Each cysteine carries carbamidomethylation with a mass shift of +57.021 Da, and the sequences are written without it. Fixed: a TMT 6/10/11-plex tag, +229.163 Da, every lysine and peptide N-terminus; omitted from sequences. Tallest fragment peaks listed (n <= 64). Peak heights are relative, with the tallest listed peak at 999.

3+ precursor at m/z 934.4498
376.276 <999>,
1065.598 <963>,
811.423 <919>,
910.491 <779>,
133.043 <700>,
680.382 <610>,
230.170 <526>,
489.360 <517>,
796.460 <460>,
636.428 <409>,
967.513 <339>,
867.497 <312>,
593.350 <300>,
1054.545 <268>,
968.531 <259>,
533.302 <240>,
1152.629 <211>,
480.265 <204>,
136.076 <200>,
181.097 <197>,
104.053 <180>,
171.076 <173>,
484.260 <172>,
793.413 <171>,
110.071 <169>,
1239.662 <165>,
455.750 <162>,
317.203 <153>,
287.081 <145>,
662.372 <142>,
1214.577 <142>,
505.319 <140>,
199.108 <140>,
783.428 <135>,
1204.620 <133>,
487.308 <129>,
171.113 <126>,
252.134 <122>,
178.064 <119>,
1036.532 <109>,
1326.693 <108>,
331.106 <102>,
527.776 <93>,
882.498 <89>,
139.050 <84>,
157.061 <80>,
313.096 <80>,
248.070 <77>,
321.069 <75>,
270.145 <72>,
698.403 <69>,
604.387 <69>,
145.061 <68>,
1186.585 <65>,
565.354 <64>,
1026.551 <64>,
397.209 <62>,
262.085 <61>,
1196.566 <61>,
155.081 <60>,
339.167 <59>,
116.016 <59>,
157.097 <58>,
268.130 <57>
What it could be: {"SYLSMVGSCCTSSSPTACFLK": 0.99}
Calculated mass: 2800.3310 Da
Precursor error: -1.2 ppm
Share of listed intensity explained: 82%
Backbone bonds with an ion: 18 of 20
Protein: Vitamin D-binding protein (GC, A0A8P0TJY2)
Taxon: Canis lupus
Peak labels:
376.276 <999> "y1",
1065.598 <963> "y7",
811.423 <919> "b5",
910.491 <779> "b6",
133.043 <700> "imm C(cam)",
680.382 <610> "b4",
230.170 <526> "tag ion",
489.360 <517> "y2",
796.460 <460> "y4",
636.428 <409> "y3",
967.513 <339> "b7",
867.497 <312> "y5",
593.350 <300> "b3",
1054.545 <268> "b8",
968.531 <259> "none",
533.302 <240> "y7^2+",
1152.629 <211> "y8",
480.265 <204> "b2",
136.076 <200> "imm Y",
181.097 <197> "internal PT-H2O",
104.053 <180> "imm M",
171.076 <173> "none",
484.260 <172> "none",
793.413 <171> "b5-H2O",
110.071 <169> "none",
1239.662 <165> "y9",
455.750 <162> "none",
317.203 <153> "b1",
287.081 <145> "none",
662.372 <142> "b4-H2O",
1214.577 <142> "b9",
505.319 <140> "none",
199.108 <140> "internal PT",
783.428 <135> "a5",
1204.620 <133> "none",
487.308 <129> "none",
171.113 <126> "internal PT-CO",
252.134 <122> "internal PTA-H2O",
178.064 <119> "none",
1036.532 <109> "b8-H2O",
1326.693 <108> "y10",
331.106 <102> "none",
527.776 <93> "none",
882.498 <89> "a6",
139.050 <84> "none",
157.061 <80> "none",
313.096 <80> "none",
248.070 <77> "internal SC",
321.069 <75> "internal CC",
270.145 <72> "internal PTA",
698.403 <69> "none",
604.387 <69> "none",
145.061 <68> "internal GS",
1186.585 <65> "a9",
565.354 <64> "a3",
1026.551 <64> "a8",
397.209 <62> "none",
262.085 <61> "internal CT",
1196.566 <61> "b9-H2O",
155.081 <60> "none",
339.167 <59> "none",
116.016 <59> "none",
157.097 <58> "internal VG",
268.130 <57> "none"

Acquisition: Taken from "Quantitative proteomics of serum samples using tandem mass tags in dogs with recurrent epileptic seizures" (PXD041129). Biological source: Canis lupus. The sample: material: serum. Protease: trypsin. Note that the instrument was Q Exactive.